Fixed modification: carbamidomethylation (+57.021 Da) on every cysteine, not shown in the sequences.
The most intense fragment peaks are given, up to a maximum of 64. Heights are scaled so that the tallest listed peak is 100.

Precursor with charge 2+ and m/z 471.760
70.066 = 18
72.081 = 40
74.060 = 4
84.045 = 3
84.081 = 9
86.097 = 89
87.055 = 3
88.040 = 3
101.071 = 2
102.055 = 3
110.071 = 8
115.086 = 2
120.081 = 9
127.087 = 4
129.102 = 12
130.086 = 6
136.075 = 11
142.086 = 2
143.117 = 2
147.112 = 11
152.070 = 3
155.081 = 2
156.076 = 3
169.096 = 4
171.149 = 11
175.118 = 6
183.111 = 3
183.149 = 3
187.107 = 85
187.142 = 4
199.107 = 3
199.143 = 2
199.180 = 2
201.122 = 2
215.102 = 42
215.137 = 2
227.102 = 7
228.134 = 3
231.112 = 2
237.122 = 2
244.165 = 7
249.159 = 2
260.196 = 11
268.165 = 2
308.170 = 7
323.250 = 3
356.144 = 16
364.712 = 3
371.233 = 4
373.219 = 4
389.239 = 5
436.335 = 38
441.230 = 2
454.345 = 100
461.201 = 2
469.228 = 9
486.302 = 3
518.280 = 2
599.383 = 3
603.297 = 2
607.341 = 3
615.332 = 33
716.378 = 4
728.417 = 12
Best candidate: DVLPEELK
Confidence: 99%
Elemental formula: C42H71N9O15 | Calculated monoisotopic mass: 941.5070 Da | Matched intensity: 60% | Bond coverage: 6 of 7 | Measured neutral mass: 941.505 Da | Stretches of unproven order: D1-V2
Assignments:
imm(P)	70.07
imm(V)	72.08
imm(E-H2O)	84.05
imm(K-NH3)	84.08
imm(L/I)	86.10
a1	88.04
imm(E)	102.06
y1-H2O	129.10
y1-NH3	130.09
y1	147.11
a2	187.11
internal PE-CO	199.11
b2	215.10
internal PE	227.10
y2	260.20
y5 2+	308.17
internal PEE	356.14
y6 2+	364.71
y3	389.24
internal LPEE	469.23
y4	518.28
y5	615.33
y6	728.42

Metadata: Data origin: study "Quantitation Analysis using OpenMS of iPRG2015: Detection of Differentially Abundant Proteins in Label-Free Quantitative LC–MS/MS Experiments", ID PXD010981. Source species: Saccharomyces cerevisiae. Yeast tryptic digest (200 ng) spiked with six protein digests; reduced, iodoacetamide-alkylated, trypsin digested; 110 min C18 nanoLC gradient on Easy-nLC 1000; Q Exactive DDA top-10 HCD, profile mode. Experimental condition: strain: S288c (ATCC 204508); material: tryptic digest of whole cells with spiked-in protein digests; spike-in mixture: sample 1. The protease used was trypsin. Note that the data were acquired on Q Exactive with HCD fragmentation.